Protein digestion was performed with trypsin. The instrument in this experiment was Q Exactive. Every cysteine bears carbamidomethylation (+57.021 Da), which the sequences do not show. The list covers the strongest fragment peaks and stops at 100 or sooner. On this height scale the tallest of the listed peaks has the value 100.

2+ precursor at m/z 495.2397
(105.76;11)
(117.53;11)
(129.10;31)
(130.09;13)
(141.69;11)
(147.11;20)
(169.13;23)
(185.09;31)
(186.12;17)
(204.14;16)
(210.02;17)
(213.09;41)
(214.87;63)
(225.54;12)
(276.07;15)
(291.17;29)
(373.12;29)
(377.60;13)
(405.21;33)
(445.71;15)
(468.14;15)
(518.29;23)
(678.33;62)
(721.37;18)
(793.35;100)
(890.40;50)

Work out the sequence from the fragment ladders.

The 2+ precursor ion, m/z 495.2397, has neutral mass 988.465 Da.

y ions, from the C-terminus, starting at water plus a proton (19.018):
y1 147.11: +128.09 = K
y2 204.14: +57.03 = G
y3 291.17: +87.03 = S
y4 405.21: +114.04 = N
y5 518.29: +113.08 = L/I
y6 678.33: +160.04 = C(+57.02)
y7 793.35: +115.02 = D
y8 890.40: +97.05 = P
From the last y ion to the whole peptide (MH+): 99.07 = V

The peptide matched here is VPDCINSGK; its mass is calculated as 988.465 Da. Note that the steps do not separate L from I.

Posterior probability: 0.99
Peak assignments: 147.11 = y1, 204.14 = y2, 291.17 = y3, 405.21 = y4, 518.29 = y5, 678.33 = y6, 793.35 = y7, 890.40 = y8, 445.71 = y8++, 129.10 = y1-H2O, 130.09 = y1-NH3, 186.12 = y2-H2O, 169.13 = a2, 185.09 = internal-PD-CO, 213.09 = internal-PD, 276.07 = internal-DC